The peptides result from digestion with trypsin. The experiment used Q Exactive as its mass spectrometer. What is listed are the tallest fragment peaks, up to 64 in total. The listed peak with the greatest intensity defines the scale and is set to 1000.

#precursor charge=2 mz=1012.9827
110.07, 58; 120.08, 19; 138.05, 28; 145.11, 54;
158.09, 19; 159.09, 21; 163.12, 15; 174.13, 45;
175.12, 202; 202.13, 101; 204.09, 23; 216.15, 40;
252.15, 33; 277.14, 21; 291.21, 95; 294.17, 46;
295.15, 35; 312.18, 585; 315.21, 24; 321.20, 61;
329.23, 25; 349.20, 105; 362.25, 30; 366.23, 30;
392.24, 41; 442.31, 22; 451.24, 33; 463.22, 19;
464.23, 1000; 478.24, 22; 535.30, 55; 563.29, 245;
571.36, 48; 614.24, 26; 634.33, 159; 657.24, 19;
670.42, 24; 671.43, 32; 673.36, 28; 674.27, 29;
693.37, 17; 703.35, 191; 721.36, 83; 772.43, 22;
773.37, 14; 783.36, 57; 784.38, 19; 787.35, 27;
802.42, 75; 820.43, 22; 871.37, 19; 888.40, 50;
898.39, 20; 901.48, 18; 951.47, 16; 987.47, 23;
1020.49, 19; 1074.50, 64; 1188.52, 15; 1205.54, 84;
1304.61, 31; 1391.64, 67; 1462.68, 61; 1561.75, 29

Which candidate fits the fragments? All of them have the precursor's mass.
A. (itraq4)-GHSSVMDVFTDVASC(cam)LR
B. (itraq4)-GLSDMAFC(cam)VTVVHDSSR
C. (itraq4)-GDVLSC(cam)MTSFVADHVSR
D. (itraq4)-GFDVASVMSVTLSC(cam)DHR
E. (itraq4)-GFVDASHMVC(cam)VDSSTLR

D fits best.

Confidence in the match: 99%
Fragment assignments: 110.07 -> imm(H), 120.08 -> imm(F), 145.11 -> intact tag, 158.09 -> y1-NH3, 174.13 -> a1, 175.12 -> y1, 202.13 -> b1, 294.17 -> y2-H2O, 295.15 -> y2-NH3, 312.18 -> y2, 321.20 -> a2, 349.20 -> b2, 464.23 -> b3, 535.30 -> a4, 563.29 -> b4, 634.33 -> b5, 657.24 -> y5-NH3, 674.27 -> y5, 693.37 -> a6, 703.35 -> b6-H2O, 721.36 -> b6, 787.35 -> y6, 802.42 -> b7-H2O, 820.43 -> b7, 871.37 -> y7-NH3, 888.40 -> y7, 951.47 -> b8, 987.47 -> y8, 1020.49 -> b9-H2O, 1074.50 -> y9, 1188.52 -> y10-NH3, 1205.54 -> y10, 1304.61 -> y11, 1391.64 -> y12, 1462.68 -> y13, 1561.75 -> y14